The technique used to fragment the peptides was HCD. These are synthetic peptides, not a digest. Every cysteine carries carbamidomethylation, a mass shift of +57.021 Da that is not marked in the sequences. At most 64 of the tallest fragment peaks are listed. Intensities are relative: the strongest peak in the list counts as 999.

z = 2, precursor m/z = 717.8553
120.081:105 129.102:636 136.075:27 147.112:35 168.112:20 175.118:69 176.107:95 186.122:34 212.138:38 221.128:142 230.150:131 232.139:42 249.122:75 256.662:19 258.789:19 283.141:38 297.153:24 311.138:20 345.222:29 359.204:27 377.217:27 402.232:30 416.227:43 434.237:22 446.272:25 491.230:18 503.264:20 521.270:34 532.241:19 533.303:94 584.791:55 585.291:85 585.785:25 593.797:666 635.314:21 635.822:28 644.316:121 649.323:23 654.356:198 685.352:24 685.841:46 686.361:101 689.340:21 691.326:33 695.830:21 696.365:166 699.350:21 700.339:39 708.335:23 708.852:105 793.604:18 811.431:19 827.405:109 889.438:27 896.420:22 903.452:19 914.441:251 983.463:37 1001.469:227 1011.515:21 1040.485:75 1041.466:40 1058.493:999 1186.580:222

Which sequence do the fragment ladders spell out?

The precursor's neutral mass is 1433.696 Da, given m/z 717.8553 and charge 2+.

With water plus a proton (19.018) as the starting point, the y ladder from the C-terminus reads:
y1 175.118: +156.100 = R
y2 232.139: +57.021 = G
y3 345.222: +113.083 = L/I
y4 446.272: +101.050 = T
y5 533.303: +87.031 = S
y6 696.365: +163.062 = Y
y7 827.405: +131.040 = M
y8 914.441: +87.036 = S
y9 1001.469: +87.028 = S
y10 1058.493: +57.024 = G
y11 1186.580: +128.087 = K
Subtract the last y ion from the whole peptide (MH+): 248.12 = perhaps F + T (order unknown)

Start at 1.007 (a proton) and follow the b series from the N-terminus:
b2 249.122: +248.115 = perhaps F + T (order unknown)
b3 377.217: +128.095 = K
b4 434.237: +57.020 = G
b5 521.270: +87.033 = S

Reading, N- to C-terminus: [gap 248.115]KGSSMYSTLGR (unresolved stretches are given as masses). Mass does not tell L from I, so L stands for either.

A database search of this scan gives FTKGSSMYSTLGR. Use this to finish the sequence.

FT weighs 248.116, for the gap of 248.115.
Its calculated mass is 1433.697 Da, and the precursor gives 1433.696.

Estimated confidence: almost certain, 99%
Peaks accounted for: {"imm F": 120.081, "imm Y": 136.075, "y1": 175.118, "internal KG": 186.122, "internal TK-H2O": 212.138, "a2": 221.128, "internal TK": 230.150, "y2": 232.139, "b2": 249.122, "y3": 345.222, "b3-H2O": 359.204, "b3": 377.217, "b4-H2O": 416.227, "b4": 434.237, "y4": 446.272, "b5-H2O": 503.264, "b5": 521.270, "y5": 533.303, "y11-H2O 2+": 584.791, "y11-NH3 2+": 585.291, "y11 2+": 593.797, "y12-H2O 2+": 635.314, "y12-H2O 2+ iso1": 635.822, "y12 2+": 644.316, "y6": 696.365, "p-H2O 2+": 708.852, "y7": 827.405, "y8-H2O": 896.420, "y8": 914.441, "y9-H2O": 983.463, "y9": 1001.469, "y10-H2O": 1040.485, "y10-NH3": 1041.466, "y10": 1058.493, "y11": 1186.580}